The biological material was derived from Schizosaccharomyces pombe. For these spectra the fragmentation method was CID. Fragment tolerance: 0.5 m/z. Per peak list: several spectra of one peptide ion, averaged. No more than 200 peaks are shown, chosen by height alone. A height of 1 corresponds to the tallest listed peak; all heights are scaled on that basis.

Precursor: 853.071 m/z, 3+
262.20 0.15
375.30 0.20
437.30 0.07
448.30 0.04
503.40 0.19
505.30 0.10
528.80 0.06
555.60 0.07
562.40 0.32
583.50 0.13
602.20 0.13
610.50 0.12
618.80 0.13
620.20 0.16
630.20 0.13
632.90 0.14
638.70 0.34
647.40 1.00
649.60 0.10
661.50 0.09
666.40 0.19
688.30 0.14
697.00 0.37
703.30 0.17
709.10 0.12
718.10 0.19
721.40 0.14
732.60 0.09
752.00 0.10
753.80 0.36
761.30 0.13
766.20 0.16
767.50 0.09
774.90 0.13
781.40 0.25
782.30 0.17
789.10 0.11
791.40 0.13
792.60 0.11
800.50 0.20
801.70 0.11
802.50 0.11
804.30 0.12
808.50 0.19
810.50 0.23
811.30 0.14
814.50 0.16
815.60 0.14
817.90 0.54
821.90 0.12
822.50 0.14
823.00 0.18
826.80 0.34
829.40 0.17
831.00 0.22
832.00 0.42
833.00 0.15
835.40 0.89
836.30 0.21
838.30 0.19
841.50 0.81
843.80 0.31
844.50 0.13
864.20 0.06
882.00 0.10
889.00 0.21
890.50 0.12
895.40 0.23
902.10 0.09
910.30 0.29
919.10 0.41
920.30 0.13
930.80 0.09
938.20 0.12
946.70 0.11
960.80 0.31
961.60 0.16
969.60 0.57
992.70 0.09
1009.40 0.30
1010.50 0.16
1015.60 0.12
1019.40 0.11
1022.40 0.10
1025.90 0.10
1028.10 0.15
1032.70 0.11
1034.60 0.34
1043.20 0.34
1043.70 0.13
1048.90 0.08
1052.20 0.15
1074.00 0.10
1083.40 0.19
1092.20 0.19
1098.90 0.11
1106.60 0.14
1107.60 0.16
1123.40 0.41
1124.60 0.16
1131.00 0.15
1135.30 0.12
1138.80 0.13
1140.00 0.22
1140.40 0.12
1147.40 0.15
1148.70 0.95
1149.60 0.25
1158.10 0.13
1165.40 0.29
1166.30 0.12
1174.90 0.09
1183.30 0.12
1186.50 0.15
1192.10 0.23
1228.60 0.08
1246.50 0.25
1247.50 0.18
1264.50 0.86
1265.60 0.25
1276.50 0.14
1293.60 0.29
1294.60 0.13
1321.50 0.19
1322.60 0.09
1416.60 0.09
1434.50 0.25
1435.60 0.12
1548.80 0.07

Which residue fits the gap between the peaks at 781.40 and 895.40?
The gap is 114.00, which matches asparagine (N), residue mass 114.04.

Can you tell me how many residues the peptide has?
Number of residues: 22.

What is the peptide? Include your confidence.
EITEFTGC[Carbamidomethyl]NLVGLNNNDYQISR (99%)

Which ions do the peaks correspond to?
647.40 is y11^2+, 1148.70 is b20^2+, 1264.50 is b11, 969.60 is y17^2+, 832.00 is b15^2+, 919.10 is y16^2+, 1123.40 is y9, 697.00 is y12^2+, 753.80 is y13^2+, 1043.20 is y18^2+, 562.40 is y9^2+, 1009.40 is y8, 1165.40 is b10, 1293.60 is y11, 1265.60 is b11 13C, 1246.50 is b11-H2O, 781.40 is y6, 810.50 is y14^2+, 1192.10 is b21^2+, 895.40 is y7, 889.00 is b16^2+, 1321.50 is b12, 666.40 is y5, 1092.20 is b19^2+, 1247.50 is b11-H2O 13C, 1107.60 is y19^2+, 1124.60 is y9 13C, 620.20 is b5, 1010.50 is y8 13C, 1028.10 is b18^2+, 262.20 is y2, 1147.40 is b10-H2O, 632.90 is b11^2+, 774.90 is b14^2+, 1294.60 is y11 13C, 602.20 is b5-H2O, 1158.10 is y20^2+, 1166.30 is b10 13C, 890.50 is y15^2+, 505.30 is y8^2+, 661.50 is b12^2+, 1322.60 is b12 13C, 1416.60 is b13-H2O, 1548.80 is b14, 448.30 is y7^2+

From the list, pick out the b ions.
b5, b10, b11, b12, b14, b15, b16, b18, b19, b20 and b21.

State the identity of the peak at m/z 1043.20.
Peak m/z 1043.20 -> y18^2+: the last 18 residues (FTGCNLVGLNNNDYQISR), charge 2+.

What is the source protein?
Sterol 24-C-methyltransferase erg6 (erg6, O14321), residues 141 to 162.